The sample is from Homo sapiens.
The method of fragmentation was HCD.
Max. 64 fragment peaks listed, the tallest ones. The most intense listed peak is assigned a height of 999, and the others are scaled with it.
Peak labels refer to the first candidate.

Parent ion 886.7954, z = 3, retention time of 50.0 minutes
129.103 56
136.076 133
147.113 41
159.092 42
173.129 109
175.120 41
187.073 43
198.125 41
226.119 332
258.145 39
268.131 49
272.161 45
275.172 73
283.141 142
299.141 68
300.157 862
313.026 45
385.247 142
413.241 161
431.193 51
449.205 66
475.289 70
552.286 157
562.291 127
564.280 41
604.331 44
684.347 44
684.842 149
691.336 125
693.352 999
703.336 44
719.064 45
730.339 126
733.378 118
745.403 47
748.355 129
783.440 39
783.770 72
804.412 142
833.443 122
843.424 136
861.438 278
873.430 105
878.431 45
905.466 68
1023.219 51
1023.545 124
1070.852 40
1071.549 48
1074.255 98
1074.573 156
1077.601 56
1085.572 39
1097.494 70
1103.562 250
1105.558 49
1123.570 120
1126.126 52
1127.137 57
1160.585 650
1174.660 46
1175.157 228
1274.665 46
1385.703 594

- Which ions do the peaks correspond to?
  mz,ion
147.113,y(1)
275.172,y(2)
475.289,y(4)
604.331,y(5)
733.378,y(6)
804.412,y(7)
905.466,y(8)
552.286,y(10) 2+
1385.703,y(13)
693.352,y(13) 2+
1123.570,y(21) 2+
187.073,b(2)
300.157,b(3)
413.241,b(4)
861.438,b(8)
1103.562,b(10)
1160.585,b(11)
129.103,y(1)-H2O
258.145,y(2)-NH3
684.347,y(13)-H2O 2+
684.842,y(13)-NH3 2+
843.424,b(8)-H2O
272.161,a(3)
385.247,a(4)
833.443,a(8)
198.125,int PQ-CO
226.119,int PQ
283.141,int PQG
449.205,int PSTY
562.291,int PSTYI
691.336,int PSTYIE
136.076,Y immonium

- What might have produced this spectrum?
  {"ADLLPSTYIEGLPQGPTTAEETVQK": 0.99}

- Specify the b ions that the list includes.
  b2, b3, b4, b8, b10 and b11.

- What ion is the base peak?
  The peak at m/z 693.352 is y(13) 2+: the last 13 residues (PQGPTTAEETVQK), charge 2+.

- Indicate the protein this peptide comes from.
  DNA polymerase eta (POLH, Q9Y253), residues 139 to 163.